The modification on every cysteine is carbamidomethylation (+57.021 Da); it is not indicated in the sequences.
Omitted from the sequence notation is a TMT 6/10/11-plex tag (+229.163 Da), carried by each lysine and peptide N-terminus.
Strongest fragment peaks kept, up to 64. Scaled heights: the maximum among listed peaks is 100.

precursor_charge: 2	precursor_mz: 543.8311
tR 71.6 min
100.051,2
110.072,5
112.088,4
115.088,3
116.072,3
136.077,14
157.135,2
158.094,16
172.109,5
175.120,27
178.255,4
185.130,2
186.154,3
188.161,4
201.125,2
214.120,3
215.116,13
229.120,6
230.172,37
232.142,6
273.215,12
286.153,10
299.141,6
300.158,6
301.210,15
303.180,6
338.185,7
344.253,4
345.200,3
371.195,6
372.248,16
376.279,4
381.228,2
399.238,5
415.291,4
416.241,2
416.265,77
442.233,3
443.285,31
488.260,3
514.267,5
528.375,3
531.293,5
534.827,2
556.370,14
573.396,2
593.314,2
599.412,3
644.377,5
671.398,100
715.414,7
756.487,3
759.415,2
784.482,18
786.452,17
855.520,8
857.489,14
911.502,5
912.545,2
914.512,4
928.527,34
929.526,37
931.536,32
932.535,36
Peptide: AAAIDLAGR
Probability correct: 99%
Competing matches: n/a
Elemental formula: C44[13C]4H84N13[15N]O14
Theoretical neutral mass: 1085.6396 Da
Share of listed intensity explained: 67%
Backbone bonds with an ion: 8 of 8
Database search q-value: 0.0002
From protein: Flotillin-like protein FloA (floA, B8FYJ9)
Taxon: Desulfitobacterium hafniense
Observed mass: 1085.648 Da
Explained peaks: 175.120 y1; 232.142 y2; 303.180 y3; 416.265 y4; 531.293 y5; 644.377 y6; 715.414 y7; 786.452 y8; 301.210 b1; 372.248 b2; 443.285 b3; 556.370 b4; 671.398 b5; 784.482 b6; 855.520 b7; 912.545 b8; 158.094 y1-NH3; 215.116 y2-NH3; 286.153 y3-NH3; 399.238 y4-NH3; 514.267 y5-NH3; 273.215 a1; 344.253 a2; 415.291 a3; 528.375 a4; 756.487 a6; 534.827 precursor-H2O++; 157.135 int AI-CO; 185.130 int AI; 201.125 int ID-CO; 229.120 int ID; 300.158 int AID; 371.195 int AAID; 112.088 R-NH3 immonium; 230.172 cleaved tag

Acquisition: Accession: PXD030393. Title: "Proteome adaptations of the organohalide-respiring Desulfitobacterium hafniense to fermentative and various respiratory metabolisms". Origin (species): Desulfitobacterium hafniense DCB-2. Sample details: strain: DCB-2; material: cells; extract: OFF-Gel peptide fraction; fraction: 01. The protease used was trypsin. The fragmentation method was HCD, and the measurements were made on Orbitrap Fusion Lumos.